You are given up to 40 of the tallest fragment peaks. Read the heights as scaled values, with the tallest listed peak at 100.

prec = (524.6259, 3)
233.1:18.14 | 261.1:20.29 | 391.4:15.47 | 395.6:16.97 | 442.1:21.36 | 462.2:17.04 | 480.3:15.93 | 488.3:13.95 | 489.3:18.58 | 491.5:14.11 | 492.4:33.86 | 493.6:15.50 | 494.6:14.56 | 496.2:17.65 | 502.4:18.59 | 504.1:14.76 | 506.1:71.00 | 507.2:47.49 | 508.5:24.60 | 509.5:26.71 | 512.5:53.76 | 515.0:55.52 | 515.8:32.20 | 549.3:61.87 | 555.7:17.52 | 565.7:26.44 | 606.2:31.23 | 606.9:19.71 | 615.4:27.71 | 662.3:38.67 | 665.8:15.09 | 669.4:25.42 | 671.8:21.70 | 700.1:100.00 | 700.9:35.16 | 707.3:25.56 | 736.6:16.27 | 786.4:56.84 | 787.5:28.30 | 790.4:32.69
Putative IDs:
1) GTAIVNLLQLSADEK | confident, 99%
Molecular formula: C68H118N18O24
Calculated monoisotopic mass: 1570.8566 Da
Error: -0.5 ppm
Bond coverage: 9 of 14
Protein's organism: Clostridioides difficile
Order taken from the database: G1-T2, N6-L7, A12-K15
Marked peaks: 462.2 -> y4, 549.3 -> y5, 662.3 -> y6, 790.4 -> y7, 395.6 -> y7++, 565.7 -> y10++, 615.4 -> y11++, 671.8 -> y12++, 707.3 -> y13++, 669.4 -> b7, 512.5 -> b10++, 555.7 -> b11++

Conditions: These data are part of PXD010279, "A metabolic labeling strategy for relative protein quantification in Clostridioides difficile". The material is from Clostridioides difficile 630. The proteins had been digested by trypsin. The mass spectrometer used was LTQ Orbitrap Velos, with CID as the fragmentation method. Fragments were measured at unit resolution, so match them within 0.5 m/z.